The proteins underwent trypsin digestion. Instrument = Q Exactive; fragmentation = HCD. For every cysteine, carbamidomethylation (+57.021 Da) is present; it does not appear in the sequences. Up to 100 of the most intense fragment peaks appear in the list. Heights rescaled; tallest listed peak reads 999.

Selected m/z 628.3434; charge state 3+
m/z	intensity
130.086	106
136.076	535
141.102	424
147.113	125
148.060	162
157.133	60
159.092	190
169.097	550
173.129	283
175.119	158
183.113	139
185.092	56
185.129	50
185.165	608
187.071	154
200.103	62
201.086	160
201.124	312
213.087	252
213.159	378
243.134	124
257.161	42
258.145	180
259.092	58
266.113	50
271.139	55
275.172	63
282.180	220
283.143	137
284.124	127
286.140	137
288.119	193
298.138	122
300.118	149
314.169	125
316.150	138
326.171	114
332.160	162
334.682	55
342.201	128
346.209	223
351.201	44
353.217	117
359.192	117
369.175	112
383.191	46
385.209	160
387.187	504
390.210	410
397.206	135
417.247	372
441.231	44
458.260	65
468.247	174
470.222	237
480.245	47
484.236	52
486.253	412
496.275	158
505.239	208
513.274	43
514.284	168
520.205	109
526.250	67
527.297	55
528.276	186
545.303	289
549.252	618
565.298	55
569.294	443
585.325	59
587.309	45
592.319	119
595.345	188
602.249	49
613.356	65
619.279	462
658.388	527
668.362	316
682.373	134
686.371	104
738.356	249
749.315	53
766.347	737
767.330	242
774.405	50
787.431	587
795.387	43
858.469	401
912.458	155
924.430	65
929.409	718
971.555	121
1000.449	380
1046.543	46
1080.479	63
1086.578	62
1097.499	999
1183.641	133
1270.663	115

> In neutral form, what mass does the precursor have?
1882.008 Da [(m/z − 1.00728) × 3].

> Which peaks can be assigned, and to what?
147.113 y1 | 275.172 y2 | 346.209 y3 | 417.247 y4 | 545.303 y5 | 658.388 y6 | 787.431 y7 | 858.469 y8 | 971.555 y9 | 1086.578 y10 | 1183.641 y11 | 592.319 y11++ | 1270.663 y12 | 213.159 b2 | 342.201 b3 | 514.284 b5 | 613.356 b6 | 912.458 b9 | 130.086 y1-NH3 | 257.161 y2-H2O | 258.145 y2-NH3 | 528.276 y5-NH3 | 385.209 y7-H2O++ | 496.275 b5-H2O | 595.345 b6-H2O | 682.373 b7-H2O | 185.165 a2 | 271.139 QAA internal | 300.118 SPD internal | 314.169 LEA internal | 326.171 PDL internal | 359.192 ATVS internal | 397.206 PDLA internal | 526.250 PDLAE internal

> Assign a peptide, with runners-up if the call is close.
VLEATVSPDLAELQAAQK
Estimated probability: 99%

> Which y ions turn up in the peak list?
y1, y2, y3, y4, y5, y6, y7, y8, y9, y10, y11 and y12.

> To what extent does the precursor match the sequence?
Error in ppm: +1.9 (calculated m/z 628.3422).